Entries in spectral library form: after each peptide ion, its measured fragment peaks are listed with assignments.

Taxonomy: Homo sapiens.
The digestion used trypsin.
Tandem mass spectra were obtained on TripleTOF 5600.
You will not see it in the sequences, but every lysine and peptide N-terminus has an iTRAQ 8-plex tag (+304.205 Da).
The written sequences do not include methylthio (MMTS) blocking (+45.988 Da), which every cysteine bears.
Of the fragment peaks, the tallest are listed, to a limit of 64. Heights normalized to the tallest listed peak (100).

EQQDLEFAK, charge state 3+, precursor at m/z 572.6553
101.072|4 <imm Q>
102.054|5 <imm E>
129.102|4
131.083|5
136.077|17
139.086|5
141.097|16
143.103|28
145.104|20
147.109|15
149.116|4
159.077|6
161.111|5
163.110|4
183.111|5
188.111|5
191.119|8
201.123|10
201.182|60
203.184|20
205.192|12
215.124|8
219.195|42
221.196|14
223.201|8
229.117|4
233.131|5
240.098|7
243.132|5
244.094|6
249.125|4
304.228|6
305.210|18 <whole tag>
355.126|5
362.233|19
390.301|4
418.294|14
433.264|4
434.253|40 <b1>
450.320|5
451.315|100 <y1>
522.355|39 <y2>
528.306|10
546.316|12
550.385|17
562.312|16 <b2>
661.422|4
669.426|27 <y3>
679.447|4
690.362|10 <b3>
698.317|4
709.384|6
726.446|6
750.480|4
766.403|24
780.450|4 <y4-H2O>
798.456|8 <y4>
805.398|58 <b4>
839.532|16
879.481|4
918.485|10 <b5>
948.510|6
1047.522|19 <b6>
1143.733|16
Est. probability: 99%

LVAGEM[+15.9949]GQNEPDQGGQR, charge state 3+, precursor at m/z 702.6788
101.075|5
129.065|5 <internal AG>
141.103|7
143.103|9
145.105|10
147.105|4
158.086|8
160.085|6
163.107|4
175.120|15 <y1>
185.095|5
186.087|6 <internal GQ>
187.073|6 <internal GE>
195.082|5
201.184|10
213.089|13
219.199|6
222.092|5
226.088|8
244.092|11 <internal NE>
252.099|4
277.091|7
304.226|6
305.209|8
316.098|5 <internal GEM[+15.9949]-H2O>
326.148|6
334.106|10 <internal GEM[+15.9949]>
341.142|4
360.197|7 <y3>
380.165|4
390.299|10 <a1>
412.143|4
417.225|17 <y4>
417.303|8
418.295|82 <b1>
451.316|4
489.363|10 <a2>
516.366|4
517.365|57 <b2>
527.270|5
528.259|11 <y5-NH3>
529.245|4
545.279|39 <y5>
546.262|6
560.399|5 <a3>
587.407|4
588.398|28 <b3>
645.423|24 <b4>
660.288|11
740.328|5 <y7-NH3>
746.452|4
757.364|100 <y7>
757.373|5
758.311|6
774.455|26 <b5>
886.409|14 <y8>
921.506|8 <b6>
983.450|3
1000.452|18 <y9>
1001.476|6
1105.606|4
1106.569|4 <b8>
1185.556|3
1186.534|4
Est. probability: 99%

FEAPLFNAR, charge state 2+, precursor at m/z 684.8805
136.073|6
141.099|10
143.104|16
145.104|11
147.113|8
158.094|6 <y1-NH3>
159.100|7
175.117|22 <y1>
183.147|9
201.181|42
203.184|13
205.190|8
211.143|9
219.194|28
223.205|5
229.136|5
262.113|7
304.232|5
305.212|15 <whole tag>
333.161|4
343.173|8 <y3-NH3>
360.197|4 <y3>
362.236|5
418.289|6
424.283|9 <a1>
451.312|22
452.280|23 <b1>
507.265|8 <y4>
526.266|5
535.307|7
553.332|7 <a2>
566.346|5
581.315|16 <b2>
582.347|7
622.394|5
624.363|8 <a3>
652.363|11 <b3>
700.389|5 <y6-NH3>
717.416|31 <y6>
718.406|5
747.399|4
749.388|4
788.444|33 <y7>
789.474|6
834.478|3
862.494|5 <b5>
897.503|4
900.443|3 <y8-NH3>
917.488|26 <y8>
918.445|5
918.551|4
1009.552|4 <b6>
1023.526|3
1046.543|3
1047.538|5
1064.560|100
1146.577|3
1149.574|4
1150.592|12
1206.643|10
1208.643|7
1222.651|8
1226.712|8
1228.684|6
Est. probability: 99%

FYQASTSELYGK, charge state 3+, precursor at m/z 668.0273
136.074|59 <imm Y>
141.101|38
143.101|46
145.104|45
147.110|16
158.093|16
159.083|19
161.110|16
169.102|20
171.076|16
175.122|16
201.181|100
203.184|35
219.189|55
221.194|29
240.104|19
304.215|16
305.211|23 <whole tag>
342.017|16
362.229|16
407.720|13
418.293|19
424.280|13 <a1>
433.275|42
451.306|69
452.287|53 <b1>
453.279|13
508.340|87 <y2>
546.354|42
587.337|17
610.314|13
615.341|43 <b2>
671.401|61 <y3>
672.413|2
715.450|13
743.400|42 <b3>
784.528|13
786.424|13
788.461|58
789.446|23
814.452|26 <b4>
883.464|13 <b5-H2O>
901.474|10 <b5>
901.543|19
904.534|10
917.520|10
970.526|19
970.622|6
984.474|10
1002.503|7 <b6>
1015.630|6
1030.642|6
1053.552|6
1188.641|3 <y8>
1188.694|3
1192.615|6
1200.575|6 <b8-H2O>
1218.622|16
1219.586|10
1472.165|3
Est. probability: 99%

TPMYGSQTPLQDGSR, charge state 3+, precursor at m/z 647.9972
131.086|19
136.076|62 <imm Y>
143.107|22
145.108|46
147.106|16
158.083|35
159.103|16
160.091|16 <y3++>
161.107|22
162.099|22
163.098|16
165.120|14
175.119|27 <y1>
181.095|19
183.152|24
201.104|19
201.182|40
203.189|24
219.192|43
229.100|16
240.104|14
252.166|14
258.114|16
271.115|16
280.170|19
302.162|19
308.124|14 <internal YGS>
319.176|81 <y3>
362.237|14
385.227|14
388.248|67
392.175|20
392.236|16
403.219|14
406.255|72 <b1>
420.239|30
434.257|38
451.312|52
518.206|14
548.367|92
549.359|22
554.265|16
555.275|24
562.262|31 <y5>
562.320|22
580.357|19
621.381|16
631.370|30
634.358|65 <b3>
636.340|16
671.328|16
675.334|16 <y6>
676.349|21
690.359|31
761.417|41
772.400|100 <y7>
791.420|16
819.362|14
819.431|38
854.430|25 <b5>
873.429|25 <y8>
874.470|24
991.535|14
1295.709|66
Est. probability: 90%

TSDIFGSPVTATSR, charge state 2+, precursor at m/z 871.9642
141.096|2
143.107|3
145.104|3
147.108|2
175.120|4 <y1>
201.183|6
219.197|4
221.195|2
262.152|2 <y2>
298.172|2
362.255|2
363.201|2 <y3>
371.164|1
376.252|5
388.255|3
390.134|2
404.286|1
406.264|3 <b1>
434.243|1 <y4>
489.338|2
536.292|1
564.271|1
578.299|2
602.414|3
608.320|9 <b3>
633.397|1
645.407|1
662.375|1
673.438|2
693.388|1
721.414|3 <b4>
731.400|4 <y7>
761.507|2
818.445|3 <y8>
853.942|1
868.475|2 <b5>
875.460|6 <y9>
994.500|1 <b7-H2O>
1012.528|4 <b7>
1022.522|5 <y10>
1022.591|1
1135.606|8 <y11>
1136.588|3
1136.679|2
1250.620|2 <y12>
1293.644|1
1337.682|5 <y13>
1438.713|11
1439.825|2
1524.755|2
1597.842|2
1599.806|2
1724.922|6
1742.931|100 <precursor>
Est. probability: 99%